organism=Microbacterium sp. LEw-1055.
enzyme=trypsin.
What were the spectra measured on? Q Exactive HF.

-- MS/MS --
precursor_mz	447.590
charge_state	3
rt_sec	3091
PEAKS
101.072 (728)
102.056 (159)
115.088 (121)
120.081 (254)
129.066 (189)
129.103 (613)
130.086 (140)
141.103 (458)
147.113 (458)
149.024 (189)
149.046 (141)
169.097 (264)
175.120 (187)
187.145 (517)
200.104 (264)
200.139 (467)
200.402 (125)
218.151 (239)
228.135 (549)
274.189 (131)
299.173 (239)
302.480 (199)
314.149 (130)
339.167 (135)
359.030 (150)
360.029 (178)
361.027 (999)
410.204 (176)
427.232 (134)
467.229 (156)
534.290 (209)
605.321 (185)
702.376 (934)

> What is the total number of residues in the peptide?
It has 15 residues.

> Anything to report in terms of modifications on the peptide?
No modifications to list.

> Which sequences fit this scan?
GAAINIVPASTGAAK, probability 99%

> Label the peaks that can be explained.
y1 147.113, y2 218.151, y6 534.290, y7 605.321, y8 702.376, b2 129.066, b3 200.104, b5 427.232, y1-H2O 129.103, y1-NH3 130.086, y2-H2O 200.139, b5-NH3 410.204, a2 101.072, internal AIN 299.173

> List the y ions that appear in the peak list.
y1, y2, y6, y7 and y8.

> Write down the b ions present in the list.
b2, b3 and b5.

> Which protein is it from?
Glyceraldehyde-3-phosphate dehydrogenase (gap, A0A2T7WJL7, Microbacterium testaceum), residues 201 to 215; number of other genes with the same peptide: 3.